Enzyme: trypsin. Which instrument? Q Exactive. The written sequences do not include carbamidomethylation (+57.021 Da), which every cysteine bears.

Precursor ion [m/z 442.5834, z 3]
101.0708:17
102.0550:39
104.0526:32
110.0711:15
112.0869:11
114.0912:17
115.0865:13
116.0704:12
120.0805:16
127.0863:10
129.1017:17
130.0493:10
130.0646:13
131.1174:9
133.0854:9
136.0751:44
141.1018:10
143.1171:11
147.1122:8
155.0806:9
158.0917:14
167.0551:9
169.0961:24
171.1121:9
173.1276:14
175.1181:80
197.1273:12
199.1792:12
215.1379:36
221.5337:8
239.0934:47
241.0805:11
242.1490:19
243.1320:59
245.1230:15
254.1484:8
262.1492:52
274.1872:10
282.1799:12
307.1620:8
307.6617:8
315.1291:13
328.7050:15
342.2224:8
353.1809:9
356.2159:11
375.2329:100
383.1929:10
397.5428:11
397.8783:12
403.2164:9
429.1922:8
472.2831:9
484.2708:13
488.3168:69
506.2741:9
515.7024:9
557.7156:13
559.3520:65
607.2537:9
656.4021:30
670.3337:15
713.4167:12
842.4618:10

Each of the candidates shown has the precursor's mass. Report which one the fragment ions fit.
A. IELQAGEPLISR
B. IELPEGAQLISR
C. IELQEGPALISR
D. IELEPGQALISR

The answer is C, IELQEGPALISR. Matches among the b and y ions: 8 for A, 6 for B, 13 for C and 7 for D.

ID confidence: 0.99
Peak assignments: y1 175.1181, y2 262.1492, y3 375.2329, y4 488.3168, y5 559.3520, y6 656.4021, y6^2 328.7050, y7 713.4167, y8 842.4618, b2 243.1320, b3 356.2159, b4 484.2708, b6 670.3337, y1-NH3 158.0917, y2-NH3 245.1230, a2 215.1379, GP-CO internal 127.0863, PA-CO internal 141.1018, GP internal 155.0806, PA internal 169.0961, LQ internal 242.1490, PAL internal 282.1799, QEG internal 315.1291, Imm-Q 101.0708, Imm-E 102.0550, Imm-R-NH3 112.0869